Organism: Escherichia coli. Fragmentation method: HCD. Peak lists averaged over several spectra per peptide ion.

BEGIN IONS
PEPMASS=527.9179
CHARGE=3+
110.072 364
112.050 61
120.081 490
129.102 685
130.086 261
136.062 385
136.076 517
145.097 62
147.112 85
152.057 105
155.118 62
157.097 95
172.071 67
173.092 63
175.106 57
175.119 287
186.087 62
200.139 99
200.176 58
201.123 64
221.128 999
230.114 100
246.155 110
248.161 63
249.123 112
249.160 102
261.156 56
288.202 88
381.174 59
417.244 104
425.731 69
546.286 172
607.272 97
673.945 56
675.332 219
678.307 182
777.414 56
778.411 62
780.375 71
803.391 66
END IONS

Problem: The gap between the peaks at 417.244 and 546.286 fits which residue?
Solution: The gap amounts to 129.042; the matching residue is glutamate (E) at residue mass 129.043.

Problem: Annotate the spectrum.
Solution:
imm Y: 136.076
y1: 175.119
b2: 200.139
y2: 288.202
b7-H2O++: 381.174
y3: 417.244
y4: 546.286
b5: 607.272
y5: 675.332
b6: 678.307
y6: 803.391

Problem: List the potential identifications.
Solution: {"KAYDEATQEEELR": "very high, 99%"}

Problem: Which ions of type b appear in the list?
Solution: b2, b5 and b6.

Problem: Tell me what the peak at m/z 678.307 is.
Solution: m/z: 678.307 | Ion: b6 | Description: the first 6 residues (KAYDEA), charge 1+

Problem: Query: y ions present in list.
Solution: y1, y2, y3, y4, y5 and y6.